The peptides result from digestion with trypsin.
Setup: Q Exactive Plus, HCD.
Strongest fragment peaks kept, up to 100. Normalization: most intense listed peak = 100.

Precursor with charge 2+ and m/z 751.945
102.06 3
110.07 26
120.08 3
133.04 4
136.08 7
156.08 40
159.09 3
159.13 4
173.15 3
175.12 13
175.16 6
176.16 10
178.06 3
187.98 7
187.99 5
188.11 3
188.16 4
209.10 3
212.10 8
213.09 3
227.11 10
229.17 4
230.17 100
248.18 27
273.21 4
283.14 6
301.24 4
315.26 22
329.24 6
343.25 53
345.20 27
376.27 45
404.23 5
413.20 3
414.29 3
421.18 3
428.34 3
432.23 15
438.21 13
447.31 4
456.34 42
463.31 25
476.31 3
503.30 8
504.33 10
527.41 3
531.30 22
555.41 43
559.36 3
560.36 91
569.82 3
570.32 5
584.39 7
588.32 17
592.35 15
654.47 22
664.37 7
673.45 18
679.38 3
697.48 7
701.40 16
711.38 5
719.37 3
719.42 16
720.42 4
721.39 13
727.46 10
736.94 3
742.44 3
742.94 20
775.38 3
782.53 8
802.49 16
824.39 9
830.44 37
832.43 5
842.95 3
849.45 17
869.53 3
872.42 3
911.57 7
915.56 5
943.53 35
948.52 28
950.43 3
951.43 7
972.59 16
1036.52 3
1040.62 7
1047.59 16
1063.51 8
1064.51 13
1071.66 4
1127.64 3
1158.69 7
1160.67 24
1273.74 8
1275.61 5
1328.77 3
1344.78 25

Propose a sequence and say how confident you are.
(+229.16)-DSVGIEIPSK(+229.16)
Conf.: 99%

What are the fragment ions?
102.06,E immonium
230.17,cleaved tag
345.20,b1
376.27,y1
404.23,a2
432.23,b2
463.31,y2
503.30,a3
531.30,b3
560.36,y3
588.32,b4
673.45,y4
701.40,b5
742.94,prec-H2O^2+
802.49,y5
830.44,b6
943.53,b7
972.59,y7
1071.66,y8
1158.69,y9

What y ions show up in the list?
y1, y2, y3, y4, y5, y7, y8 and y9.

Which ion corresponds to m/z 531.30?
The m/z 531.30 peak is b3, meaning the first 3 residues (DSV), charge 1+.